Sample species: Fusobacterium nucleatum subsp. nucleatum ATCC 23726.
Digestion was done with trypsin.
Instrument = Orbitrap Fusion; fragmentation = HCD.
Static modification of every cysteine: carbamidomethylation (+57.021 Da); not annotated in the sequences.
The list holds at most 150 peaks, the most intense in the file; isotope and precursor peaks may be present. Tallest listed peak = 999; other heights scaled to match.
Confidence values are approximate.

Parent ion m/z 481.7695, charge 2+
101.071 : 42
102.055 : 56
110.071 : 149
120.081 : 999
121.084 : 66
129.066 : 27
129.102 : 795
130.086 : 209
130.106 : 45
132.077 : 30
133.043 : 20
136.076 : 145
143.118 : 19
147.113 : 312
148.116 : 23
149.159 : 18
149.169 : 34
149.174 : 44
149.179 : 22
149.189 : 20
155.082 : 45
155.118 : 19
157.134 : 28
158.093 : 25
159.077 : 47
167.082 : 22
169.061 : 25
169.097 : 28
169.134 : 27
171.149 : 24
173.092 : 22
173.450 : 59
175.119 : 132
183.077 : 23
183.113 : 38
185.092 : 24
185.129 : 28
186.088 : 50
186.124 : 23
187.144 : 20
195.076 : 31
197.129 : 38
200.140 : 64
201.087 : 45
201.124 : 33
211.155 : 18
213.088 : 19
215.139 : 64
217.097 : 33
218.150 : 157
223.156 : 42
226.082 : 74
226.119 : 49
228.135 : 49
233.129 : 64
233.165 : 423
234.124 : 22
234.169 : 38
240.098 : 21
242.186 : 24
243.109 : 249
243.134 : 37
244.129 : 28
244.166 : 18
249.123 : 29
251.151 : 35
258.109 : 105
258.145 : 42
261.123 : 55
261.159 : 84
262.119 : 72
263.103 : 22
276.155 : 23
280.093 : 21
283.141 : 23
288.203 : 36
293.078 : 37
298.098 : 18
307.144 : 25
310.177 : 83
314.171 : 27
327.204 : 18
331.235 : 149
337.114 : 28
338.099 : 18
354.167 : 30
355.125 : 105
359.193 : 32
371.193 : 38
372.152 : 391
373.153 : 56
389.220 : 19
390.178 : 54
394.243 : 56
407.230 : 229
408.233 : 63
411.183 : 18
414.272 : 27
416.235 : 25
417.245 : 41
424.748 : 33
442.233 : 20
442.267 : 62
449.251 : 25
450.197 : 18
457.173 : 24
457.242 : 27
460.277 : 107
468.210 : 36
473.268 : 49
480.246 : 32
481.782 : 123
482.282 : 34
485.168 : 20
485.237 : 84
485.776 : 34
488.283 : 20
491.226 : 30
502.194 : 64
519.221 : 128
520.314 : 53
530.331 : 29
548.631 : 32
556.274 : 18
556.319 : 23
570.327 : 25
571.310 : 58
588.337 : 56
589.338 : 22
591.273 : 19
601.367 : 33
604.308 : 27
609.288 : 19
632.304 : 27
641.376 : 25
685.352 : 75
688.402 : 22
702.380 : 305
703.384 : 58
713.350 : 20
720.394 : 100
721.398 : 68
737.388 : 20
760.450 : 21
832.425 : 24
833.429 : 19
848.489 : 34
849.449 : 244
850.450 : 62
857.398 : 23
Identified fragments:
101.07,imm Q
102.06,imm E
120.08,imm F
121.08,imm F M+1
129.10,y1-H2O
130.09,y1-NH3
130.11,y1-H2O M+1
147.11,y1
148.12,y1 M+1
200.14,y2-H2O
201.12,y2-NH3
218.15,y2
233.17,a2
234.17,a2 M+1
261.16,b2
314.17,internal EIA
331.24,y3
371.19,internal QEI
372.15,internal NQE
373.15,internal NQE M+1
390.18,internal FNQ
442.23,internal QEIA
442.27,y4-H2O
460.28,y4
485.24,internal NQEI
519.22,internal FNQE
570.33,y5-H2O
571.31,y5-NH3
588.34,y5
589.34,y5 M+1
604.31,a5
632.30,b5
685.35,y6-NH3
702.38,y6
703.38,y6 M+1
832.43,y7-NH3
833.43,y7-NH3 M+1
849.45,y7
850.45,y7 M+1
Match: IFNQEIAK, secure
Modified residues: none
Chemical formula: C44H71N11O13
Calculated monoisotopic mass: 961.5233 Da
Precursor error: +1.2 ppm
Cleavages seen: 7 of 7
Protein match: tRNA (guanine-N(1)-)-methyltransferase (trmD, Q8R5Y4)
Position in protein: 87-94
Species: Fusobacterium nucleatum
Residues whose order the peaks leave open: none